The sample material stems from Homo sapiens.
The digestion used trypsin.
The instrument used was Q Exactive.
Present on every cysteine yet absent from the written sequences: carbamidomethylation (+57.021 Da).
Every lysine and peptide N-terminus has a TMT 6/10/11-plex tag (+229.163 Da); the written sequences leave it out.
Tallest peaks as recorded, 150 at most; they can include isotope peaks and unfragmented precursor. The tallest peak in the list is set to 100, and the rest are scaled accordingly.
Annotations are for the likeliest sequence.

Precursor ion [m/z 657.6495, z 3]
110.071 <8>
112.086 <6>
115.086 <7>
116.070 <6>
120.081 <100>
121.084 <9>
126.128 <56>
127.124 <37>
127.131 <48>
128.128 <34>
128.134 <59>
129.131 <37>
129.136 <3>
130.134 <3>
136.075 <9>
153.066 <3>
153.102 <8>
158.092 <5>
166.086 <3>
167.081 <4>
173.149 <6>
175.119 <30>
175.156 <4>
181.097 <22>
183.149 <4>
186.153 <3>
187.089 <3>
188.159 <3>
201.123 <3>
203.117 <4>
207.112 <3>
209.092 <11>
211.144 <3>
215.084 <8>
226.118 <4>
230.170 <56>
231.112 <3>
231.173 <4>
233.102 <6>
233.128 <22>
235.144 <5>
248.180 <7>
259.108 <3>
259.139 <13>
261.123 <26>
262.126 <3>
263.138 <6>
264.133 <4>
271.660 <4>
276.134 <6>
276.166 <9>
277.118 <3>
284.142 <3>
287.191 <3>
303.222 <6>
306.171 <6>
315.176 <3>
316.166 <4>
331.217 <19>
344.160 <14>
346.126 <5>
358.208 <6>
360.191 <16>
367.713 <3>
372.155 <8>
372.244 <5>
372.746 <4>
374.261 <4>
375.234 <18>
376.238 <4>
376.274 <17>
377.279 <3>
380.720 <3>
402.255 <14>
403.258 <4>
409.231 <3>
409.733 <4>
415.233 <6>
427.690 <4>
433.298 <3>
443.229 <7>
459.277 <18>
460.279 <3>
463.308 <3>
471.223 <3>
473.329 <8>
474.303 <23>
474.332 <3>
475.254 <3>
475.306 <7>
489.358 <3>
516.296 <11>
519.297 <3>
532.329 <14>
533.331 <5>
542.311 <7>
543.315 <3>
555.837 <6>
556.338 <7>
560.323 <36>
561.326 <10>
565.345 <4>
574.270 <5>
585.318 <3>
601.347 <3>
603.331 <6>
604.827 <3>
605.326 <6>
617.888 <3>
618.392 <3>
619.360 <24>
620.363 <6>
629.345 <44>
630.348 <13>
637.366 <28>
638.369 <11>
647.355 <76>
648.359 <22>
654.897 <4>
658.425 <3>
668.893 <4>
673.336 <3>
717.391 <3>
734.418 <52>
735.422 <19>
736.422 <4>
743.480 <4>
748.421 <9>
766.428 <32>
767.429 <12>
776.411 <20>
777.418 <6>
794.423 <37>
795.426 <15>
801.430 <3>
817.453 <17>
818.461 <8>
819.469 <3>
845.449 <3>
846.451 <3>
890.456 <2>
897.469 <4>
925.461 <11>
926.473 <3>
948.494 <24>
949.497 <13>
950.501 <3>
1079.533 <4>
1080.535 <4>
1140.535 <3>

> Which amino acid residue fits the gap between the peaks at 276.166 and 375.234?
They sit 99.068 apart, and that matches valine (V) (residue mass 99.068).

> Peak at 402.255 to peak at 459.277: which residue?
The match is glycine (G): gap 57.022, residue mass 57.021.

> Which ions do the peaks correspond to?
175.119 → y1 +R
276.166 → y2 +T
375.234 → y3 +V
474.303 → y4 +V
637.366 → y5 +Y
734.418 → y6 +P
367.713 → y6²⁺
331.217 → b1 +T
402.255 → b2 +A
459.277 → b3 +G
560.323 → b4 +T
647.355 → b5 +S
794.423 → b6 +F
925.461 → b7 +M
158.092 → y1-NH3
259.139 → y2-NH3
358.208 → y3-NH3
619.360 → y5-H2O
717.391 → y6-NH3
817.453 → y7-H3PO4
409.231 → y7-H3PO4²⁺
948.494 → y8-H3PO4
1079.533 → y9-H3PO4
542.311 → b4-H2O
629.345 → b5-H2O
776.411 → b6-H2O
303.222 → a1
374.261 → a2
532.329 → a4
766.428 → a6
897.469 → a7
201.123 → int VT
233.128 → int PY-CO
235.144 → int YV-CO
261.123 → int PY
263.138 → int YV
360.191 → int PYV
112.086 → R-NH3 immonium
120.081 → F immonium
136.075 → Y immonium
230.170 → cleaved tag
126.128 → reporter
127.124 → reporter
127.131 → reporter
128.128 → reporter
128.134 → reporter
129.131 → reporter
129.136 → reporter
130.134 → reporter
121.084 → F immonium 13C
231.173 → cleaved tag 13C
262.126 → int PY 13C
376.238 → y3 13C
403.258 → b2 13C
460.279 → b3 13C
475.306 → y4 13C
533.331 → a4 13C
543.315 → b4-H2O 13C
561.326 → b4 13C
620.363 → y5-H2O 13C
630.348 → b5-H2O 13C
638.369 → y5 13C
648.359 → b5 13C
735.422 → y6 13C
736.422 → y6 13C2
767.429 → a6 13C
777.418 → b6-H2O 13C
795.426 → b6 13C
818.461 → y7-H3PO4 13C
819.469 → y7-H3PO4 13C2
949.497 → y8-H3PO4 13C
950.501 → y8-H3PO4 13C2
1080.535 → y9-H3PO4 13C

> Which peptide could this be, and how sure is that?
TAGTSFMMT(+79.97)PYVVTR (secure, 99%)

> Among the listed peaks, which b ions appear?
b1, b2, b3, b4, b5, b6 and b7.

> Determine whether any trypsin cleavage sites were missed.
No missed cleavages.